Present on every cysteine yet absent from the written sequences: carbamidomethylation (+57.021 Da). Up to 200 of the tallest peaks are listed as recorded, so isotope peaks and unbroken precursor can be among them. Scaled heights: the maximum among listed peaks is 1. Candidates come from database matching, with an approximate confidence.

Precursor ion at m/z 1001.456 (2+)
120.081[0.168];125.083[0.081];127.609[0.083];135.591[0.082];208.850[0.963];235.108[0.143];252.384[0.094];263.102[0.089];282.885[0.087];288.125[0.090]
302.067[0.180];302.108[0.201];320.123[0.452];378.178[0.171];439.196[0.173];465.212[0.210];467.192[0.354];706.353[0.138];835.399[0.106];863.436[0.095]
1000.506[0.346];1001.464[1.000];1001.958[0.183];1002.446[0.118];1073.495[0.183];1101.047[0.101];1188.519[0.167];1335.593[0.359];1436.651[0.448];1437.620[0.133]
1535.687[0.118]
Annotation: 378.18 [y3 +CAK] | 465.21 [y4 +S] | 706.35 [y7 +AAV] | 835.40 [y8 +E] | 1073.50 [y10 +TH] | 1188.52 [y11 +D] | 1335.59 [y12 +F] | 1436.65 [y13 +T] | 1535.69 [y14 +V] | 263.10 [b2 +DF] | 320.12 [b3 +G] | 467.19 [b4 +F] | 302.11 [b3-H2O] | 235.11 [a2] | 439.20 [a4] | 120.08 [imm F]
Candidates, best first: {"DFGFVTFDTHEAAVSCAK": 0.99}
PTMs: only the fixed ones | Chemical formula: C89H128N22O29S | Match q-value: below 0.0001 | Order not shown by the fragments: D1-F2, T9-H10, A12-V14, C16-K18

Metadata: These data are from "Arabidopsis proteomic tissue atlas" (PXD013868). Derived from Arabidopsis thaliana. Experimental condition: strain: Columbia-0; genotype: wild type. The sample was digested using trypsin. Instrument used: Q Exactive HF. Fragmentation used: HCD.